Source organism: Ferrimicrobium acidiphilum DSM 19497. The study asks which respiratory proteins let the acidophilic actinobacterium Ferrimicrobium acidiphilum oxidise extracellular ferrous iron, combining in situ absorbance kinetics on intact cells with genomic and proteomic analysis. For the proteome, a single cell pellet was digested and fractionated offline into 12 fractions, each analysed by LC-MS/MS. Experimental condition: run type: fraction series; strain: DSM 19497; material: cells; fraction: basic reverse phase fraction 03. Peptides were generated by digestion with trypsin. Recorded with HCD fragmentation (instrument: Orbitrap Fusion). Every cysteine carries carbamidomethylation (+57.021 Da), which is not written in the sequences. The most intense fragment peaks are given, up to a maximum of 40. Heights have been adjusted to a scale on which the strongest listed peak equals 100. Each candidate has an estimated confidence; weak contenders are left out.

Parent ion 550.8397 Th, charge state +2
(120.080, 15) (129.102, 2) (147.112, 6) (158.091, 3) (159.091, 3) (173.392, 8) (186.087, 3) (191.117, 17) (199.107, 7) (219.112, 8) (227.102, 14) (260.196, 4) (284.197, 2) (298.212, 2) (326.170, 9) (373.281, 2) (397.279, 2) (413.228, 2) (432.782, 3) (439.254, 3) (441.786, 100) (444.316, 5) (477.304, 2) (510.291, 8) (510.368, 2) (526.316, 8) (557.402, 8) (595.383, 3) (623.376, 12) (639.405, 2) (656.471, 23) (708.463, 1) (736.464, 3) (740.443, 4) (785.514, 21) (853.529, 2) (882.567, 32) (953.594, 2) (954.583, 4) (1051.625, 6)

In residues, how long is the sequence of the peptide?
Residues: 10.

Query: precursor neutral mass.
The value is 1099.665 Da, the product of (m/z − 1.00728) and 2.

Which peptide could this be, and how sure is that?
* FAPEVIALLK (0.99)

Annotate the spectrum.
120.080,immonium F
129.102,y1-18
147.112,y1
191.117,a2
199.107,int. PE-28
219.112,b2
227.102,int. PE
260.196,y2
284.197,int. VIA
298.212,int. IAL
326.170,int. PEV
373.281,y3
397.279,int. VIAL
432.782,y8-18^2
439.254,int. PEVI
441.786,y8^2
444.316,y4
477.304,y9^2
510.291,int. PEVIA
557.402,y5
623.376,int. PEVIAL
656.471,y6
785.514,y7
882.567,y8
953.594,y9

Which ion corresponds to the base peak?
Ion: y8^2. m/z: 441.786. Corresponds to the last 8 residues (PEVIALLK), charge 2+.

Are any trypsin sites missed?
Zero.

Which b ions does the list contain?
b2.